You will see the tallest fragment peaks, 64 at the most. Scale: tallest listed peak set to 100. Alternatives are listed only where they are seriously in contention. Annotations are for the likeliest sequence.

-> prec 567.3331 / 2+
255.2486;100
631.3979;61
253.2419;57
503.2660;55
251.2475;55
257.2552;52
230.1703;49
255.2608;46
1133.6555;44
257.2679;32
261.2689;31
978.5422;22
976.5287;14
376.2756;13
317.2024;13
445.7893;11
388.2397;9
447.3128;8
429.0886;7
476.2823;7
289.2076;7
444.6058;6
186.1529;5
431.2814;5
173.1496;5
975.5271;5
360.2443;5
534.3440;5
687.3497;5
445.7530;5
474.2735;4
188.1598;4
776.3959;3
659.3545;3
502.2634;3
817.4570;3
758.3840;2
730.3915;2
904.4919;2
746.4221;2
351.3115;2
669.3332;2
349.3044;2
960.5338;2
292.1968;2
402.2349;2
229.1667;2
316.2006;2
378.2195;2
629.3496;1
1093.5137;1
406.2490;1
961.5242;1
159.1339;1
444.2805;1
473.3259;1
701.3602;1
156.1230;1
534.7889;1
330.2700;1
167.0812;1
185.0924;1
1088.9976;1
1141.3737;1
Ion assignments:
- y1 +K[+229.1629], 376.2756
- y2 +A, 447.3128
- y3 +S, 534.3440
- y4 +P, 631.3979
- y4++, 316.2006
- y5 +D, 746.4221
- y6 +A, 817.4570
- b1 +[+229.1629]-S, 317.2024
- b2 +A, 388.2397
- b3 +D, 503.2660
- b5 +PS, 687.3497
- b6 +A, 758.3840
- b5-H2O, 669.3332
- a1, 289.2076
- a2, 360.2443
- a5, 659.3545
- a6, 730.3915
- parent, 1133.6555
- whole tag, 230.1703
Ranking:
* [+229.1629]-SADPSAK[+229.1629] | 0.99
Modified residues: a TMT 6/10/11-plex tag on the N-terminus and a TMT 6/10/11-plex tag on K7; Chemical formula: C43[13C]8H86N10[15N]2O16; Theoretical neutral mass: 1132.6494 Da; Share of listed intensity explained: 36%; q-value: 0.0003; Order not shown by the fragments: none

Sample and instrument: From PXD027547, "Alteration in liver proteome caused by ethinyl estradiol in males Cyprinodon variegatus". The sample originates from Cyprinodon variegatus. Peptides were produced with trypsin as the protease. The mass spectrometer used for acquisition was LTQ Orbitrap Elite.